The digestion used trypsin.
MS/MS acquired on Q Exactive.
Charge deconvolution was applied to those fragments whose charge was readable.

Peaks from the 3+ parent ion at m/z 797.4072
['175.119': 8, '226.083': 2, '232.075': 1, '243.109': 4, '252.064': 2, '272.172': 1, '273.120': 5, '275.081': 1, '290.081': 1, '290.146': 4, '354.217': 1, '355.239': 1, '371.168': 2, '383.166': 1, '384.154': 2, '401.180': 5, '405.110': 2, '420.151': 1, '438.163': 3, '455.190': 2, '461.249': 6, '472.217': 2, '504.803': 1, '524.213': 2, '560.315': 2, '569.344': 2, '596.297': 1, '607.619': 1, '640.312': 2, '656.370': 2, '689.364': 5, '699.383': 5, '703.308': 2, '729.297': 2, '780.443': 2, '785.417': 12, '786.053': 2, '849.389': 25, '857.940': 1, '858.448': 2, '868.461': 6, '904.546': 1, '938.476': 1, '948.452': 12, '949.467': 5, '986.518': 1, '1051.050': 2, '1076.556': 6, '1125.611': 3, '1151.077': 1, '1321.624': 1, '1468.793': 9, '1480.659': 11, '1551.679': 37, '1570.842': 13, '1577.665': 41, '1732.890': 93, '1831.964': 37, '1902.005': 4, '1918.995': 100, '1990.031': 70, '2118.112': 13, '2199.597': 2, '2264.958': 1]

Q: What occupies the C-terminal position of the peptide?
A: Arginine, symbol R.

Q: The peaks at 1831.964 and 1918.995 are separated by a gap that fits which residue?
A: The gap comes to 87.031. The residue that fits is serine (S), residue mass 87.032.

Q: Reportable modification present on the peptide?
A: No, none to report.

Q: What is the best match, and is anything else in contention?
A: TGNQASVYTASSQSSPVRPTPVR
Posterior probability: 0.99

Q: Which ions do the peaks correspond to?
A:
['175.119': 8 [y1], '226.083': 2 [unknown], '232.075': 1 [unknown], '243.109': 4 [internal NQ], '252.064': 2 [unknown], '272.172': 1 [unknown], '273.120': 5 [b3], '275.081': 1 [unknown], '290.081': 1 [unknown], '290.146': 4 [unknown], '354.217': 1 [y3-17], '355.239': 1 [unknown], '371.168': 2 [internal GNQA], '383.166': 1 [b4-18], '384.154': 2 [b4-17], '401.180': 5 [b4], '405.110': 2 [unknown], '420.151': 1 [unknown], '438.163': 3 [unknown], '455.190': 2 [b5-17], '461.249': 6 [unknown], '472.217': 2 [b5], '504.803': 1 [y9^2], '524.213': 2 [unknown], '560.315': 2 [unknown], '569.344': 2 [y5], '596.297': 1 [unknown], '607.619': 1 [unknown], '640.312': 2 [b7-18], '656.370': 2 [unknown], '689.364': 5 [unknown], '699.383': 5 [y13^2], '703.308': 2 [unknown], '729.297': 2 [unknown], '780.443': 2 [unknown], '785.417': 12 [y15^2], '786.053': 2 [unknown], '849.389': 25 [unknown], '857.940': 1 [y16-18^2], '858.448': 2 [y16-17^2], '868.461': 6 [unknown], '904.546': 1 [y8-17], '938.476': 1 [unknown], '948.452': 12 [unknown], '949.467': 5 [unknown], '986.518': 1 [y19-18^2], '1051.050': 2 [y20-17^2], '1076.556': 6 [unknown], '1125.611': 3 [unknown], '1151.077': 1 [unknown], '1321.624': 1 [unknown], '1468.793': 9 [y14], '1480.659': 11 [unknown], '1551.679': 37 [unknown], '1570.842': 13 [unknown], '1577.665': 41 [unknown], '1732.890': 93 [y16], '1831.964': 37 [y17], '1902.005': 4 [y18-17], '1918.995': 100 [y18], '1990.031': 70 [y19], '2118.112': 13 [y20], '2199.597': 2 [unknown], '2264.958': 1 [unknown]]